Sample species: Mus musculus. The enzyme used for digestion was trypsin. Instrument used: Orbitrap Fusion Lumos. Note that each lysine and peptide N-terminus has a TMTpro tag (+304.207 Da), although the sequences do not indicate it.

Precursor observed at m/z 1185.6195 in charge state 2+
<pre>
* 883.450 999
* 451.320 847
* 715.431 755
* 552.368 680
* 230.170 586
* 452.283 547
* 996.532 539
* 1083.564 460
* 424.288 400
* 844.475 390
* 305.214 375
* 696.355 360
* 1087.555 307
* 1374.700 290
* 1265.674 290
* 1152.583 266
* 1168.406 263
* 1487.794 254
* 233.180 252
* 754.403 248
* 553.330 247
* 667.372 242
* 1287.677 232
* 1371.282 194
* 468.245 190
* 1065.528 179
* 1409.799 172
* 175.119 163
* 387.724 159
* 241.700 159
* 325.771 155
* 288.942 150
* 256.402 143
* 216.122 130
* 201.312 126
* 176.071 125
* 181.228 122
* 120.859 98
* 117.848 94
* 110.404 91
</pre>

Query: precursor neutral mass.
Applying (m/z − 1.00728) × 2 yields 2369.224 Da.

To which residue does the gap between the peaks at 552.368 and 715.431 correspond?
Taking the difference yields 163.063, in agreement with tyrosine (Y), residue mass 163.063.

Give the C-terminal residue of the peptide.
That is lysine (K).

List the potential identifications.
FTNSELSSLNEEYTK
Reliability: confident

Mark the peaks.
y1 +K 451.320, y2 +T 552.368, y3 +Y 715.431, y4 +E 844.475, y6 +NE 1087.555, y8 +SL 1287.677, y9 +S 1374.700, y10 +L 1487.794, b1 +F 452.283, b2 +T 553.330, b3 +N 667.372, b4 +S 754.403, b5 +E 883.450, b6 +L 996.532, b7 +S 1083.564, b8-H2O 1152.583, b9-H2O 1265.674, a1 424.288, tag ion 305.214